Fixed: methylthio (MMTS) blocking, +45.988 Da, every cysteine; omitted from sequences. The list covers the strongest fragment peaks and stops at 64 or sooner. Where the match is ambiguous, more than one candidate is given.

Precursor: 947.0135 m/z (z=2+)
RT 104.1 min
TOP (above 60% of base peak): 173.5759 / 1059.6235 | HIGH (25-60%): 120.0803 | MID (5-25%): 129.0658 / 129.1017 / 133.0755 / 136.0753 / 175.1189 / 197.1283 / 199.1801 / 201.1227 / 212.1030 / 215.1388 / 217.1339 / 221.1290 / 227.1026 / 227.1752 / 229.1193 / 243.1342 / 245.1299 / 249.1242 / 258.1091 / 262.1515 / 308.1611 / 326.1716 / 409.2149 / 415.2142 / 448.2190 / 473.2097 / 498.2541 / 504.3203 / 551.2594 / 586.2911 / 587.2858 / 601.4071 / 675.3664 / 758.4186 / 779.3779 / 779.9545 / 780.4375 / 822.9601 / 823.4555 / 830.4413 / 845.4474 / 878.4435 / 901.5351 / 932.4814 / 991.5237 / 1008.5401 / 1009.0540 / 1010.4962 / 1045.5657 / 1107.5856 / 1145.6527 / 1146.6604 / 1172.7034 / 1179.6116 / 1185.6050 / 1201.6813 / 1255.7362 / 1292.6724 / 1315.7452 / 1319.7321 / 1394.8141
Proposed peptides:
#1 TFPEVM[Oxidation]IPVFDILLSR, probable, 90%
Molecular formula: C89H141N19O24S
Explained intensity: 34%
Backbone bonds with an ion: 7 of 15
Source protein: Ubiquitin conjugation factor E4 A (Ube4a, E9Q735)
Protein's organism: Mus musculus
Precursor neutral mass: 1892.012 Da
Residues the ladder does not order: T1-F2, P3-V5, P8-D11
Explained peaks:
Imm-F 120.08
y1 175.12
a2 221.13
b2 249.12
y2 262.15
internal PEV-H2O 308.16
internal PEV 326.17
internal PEVM[Oxidation] 473.21
internal PEVM[Oxidation]I 586.29
y5 601.41
y14 2+ 822.96
y14 2+ M+1 823.46
y9 1059.62
y10 1172.70
y11-CH4SO 1255.74
y11 1319.73

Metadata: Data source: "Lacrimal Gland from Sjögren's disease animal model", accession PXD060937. The sample was prepared from Mus musculus. The sample: material: lacrimal gland; strain: BALB/c; health: healthy control; time: 38 weeks of age; extract: urea lysate, S-Trap tryptic digest. The protein sample was treated with trypsin for digestion. For these measurements the instrument was Orbitrap Fusion ETD and fragmentation was done by HCD.